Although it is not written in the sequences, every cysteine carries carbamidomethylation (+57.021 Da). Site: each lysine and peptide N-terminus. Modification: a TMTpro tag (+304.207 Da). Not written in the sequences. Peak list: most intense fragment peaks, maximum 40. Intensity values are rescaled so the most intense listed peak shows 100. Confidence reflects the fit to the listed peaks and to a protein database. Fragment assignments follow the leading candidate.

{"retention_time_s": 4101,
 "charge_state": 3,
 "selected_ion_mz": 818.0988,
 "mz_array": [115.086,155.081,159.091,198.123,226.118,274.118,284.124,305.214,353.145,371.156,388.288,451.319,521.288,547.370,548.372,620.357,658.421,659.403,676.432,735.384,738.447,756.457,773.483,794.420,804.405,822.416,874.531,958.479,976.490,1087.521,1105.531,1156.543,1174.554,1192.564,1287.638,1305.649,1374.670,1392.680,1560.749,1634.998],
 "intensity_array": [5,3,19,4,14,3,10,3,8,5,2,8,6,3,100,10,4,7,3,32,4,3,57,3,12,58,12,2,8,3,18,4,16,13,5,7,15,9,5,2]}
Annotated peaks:
155.081,internal PG
159.091,imm. W
198.123,internal PQ-CO
226.118,internal PQ
274.118,internal SW
284.124,internal PGE
305.214,cleaved tag
371.156,internal SPGE
451.319,y1
521.288,b2
548.372,y2
620.357,b3
658.421,y3-H2O
659.403,y3-NH3
676.432,y3
735.384,b4
756.457,y4-NH3
773.483,y4
794.420,a5
804.405,b5-H2O
822.416,b5
874.531,y5
958.479,b7-H2O
976.490,b7
1087.521,b8-H2O
1105.531,b8
1174.554,b9-H2O
1192.564,b9
1287.638,b10-H2O
1305.649,b10
1374.670,b11-H2O
1392.680,b11
1560.749,b12-H2O
Rank 1: SEVDSPGESLSWTPQPK
Confidence: very strong
Modifications: only the fixed ones
Elemental formula: C96[13C]14H172N22[15N]4O36
Error: -1.3 ppm
Matched intensity: 95%
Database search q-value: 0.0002
Protein: KIAA1671 homolog (Kiaa1671, A0A0G2JZ88)
Position in protein: 1704-1720
Observed mass: 2451.275 Da
Order not fixed by the main ion series: S1-E2, P6-G7

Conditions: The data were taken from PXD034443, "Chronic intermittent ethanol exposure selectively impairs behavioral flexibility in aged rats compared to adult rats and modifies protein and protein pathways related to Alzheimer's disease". Sample from Rattus norvegicus. Conditions of this sample: material: hippocampus; time: aged (70 weeks old at start); tmt mix: ethanol gavage and water gavage rats; fraction: 20. The protease used was trypsin. MS instrument: Q Exactive HF.